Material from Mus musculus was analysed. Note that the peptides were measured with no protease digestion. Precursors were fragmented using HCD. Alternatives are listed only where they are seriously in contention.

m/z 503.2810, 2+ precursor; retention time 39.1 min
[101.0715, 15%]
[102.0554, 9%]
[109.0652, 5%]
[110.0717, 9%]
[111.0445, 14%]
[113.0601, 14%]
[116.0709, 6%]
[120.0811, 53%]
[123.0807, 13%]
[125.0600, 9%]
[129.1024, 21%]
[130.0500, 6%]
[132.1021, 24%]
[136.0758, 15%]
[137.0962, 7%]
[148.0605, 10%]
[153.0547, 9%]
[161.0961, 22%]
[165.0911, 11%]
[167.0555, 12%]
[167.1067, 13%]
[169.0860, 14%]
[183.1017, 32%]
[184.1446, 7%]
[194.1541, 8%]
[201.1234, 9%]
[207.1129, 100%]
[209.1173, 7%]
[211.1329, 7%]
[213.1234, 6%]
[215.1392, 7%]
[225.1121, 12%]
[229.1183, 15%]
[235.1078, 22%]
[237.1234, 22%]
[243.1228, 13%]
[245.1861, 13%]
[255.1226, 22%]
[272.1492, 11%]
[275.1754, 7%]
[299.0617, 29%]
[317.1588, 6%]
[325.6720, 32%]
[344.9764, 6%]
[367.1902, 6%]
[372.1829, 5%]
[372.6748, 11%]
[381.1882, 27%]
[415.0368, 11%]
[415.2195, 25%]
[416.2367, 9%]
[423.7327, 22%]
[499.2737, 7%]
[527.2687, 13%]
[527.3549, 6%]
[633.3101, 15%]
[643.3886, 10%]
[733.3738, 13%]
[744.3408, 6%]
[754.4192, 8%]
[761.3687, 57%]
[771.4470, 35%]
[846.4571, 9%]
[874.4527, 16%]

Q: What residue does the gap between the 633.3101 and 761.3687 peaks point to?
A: Gap: 128.0586 | Match: glutamine (Q) | Residue mass: 128.0586

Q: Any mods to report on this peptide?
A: No reportable modification.

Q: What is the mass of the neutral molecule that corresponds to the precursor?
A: Using (m/z − 1.00728) × 2, the mass is 1004.547 Da.

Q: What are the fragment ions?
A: 132.1021 = y1, 245.1861 = y2, 643.3886 = y5, 771.4470 = y6, 235.1078 = b2, 633.3101 = b5, 317.1588 = b5++, 761.3687 = b6, 381.1882 = b6++, 874.4527 = b7, 754.4192 = y6-NH3, 744.3408 = b6-NH3, 372.1829 = b6-H2O++, 372.6748 = b6-NH3++, 207.1129 = a2, 733.3738 = a6, 846.4571 = a7, 527.2687 = internal QRNQ, 101.0715 = Q immonium, 120.0811 = F immonium

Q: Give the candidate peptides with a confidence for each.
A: SFQRNQLL, high

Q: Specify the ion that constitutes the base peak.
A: m/z: 207.1129 | Ion: a2 | Description: the first 2 residues (SF), charge 1+, minus CO

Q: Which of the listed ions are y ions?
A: y1, y2, y5 and y6.

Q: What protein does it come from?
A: Secretogranin-2 (Scg2, Q03517), residues 29 to 36.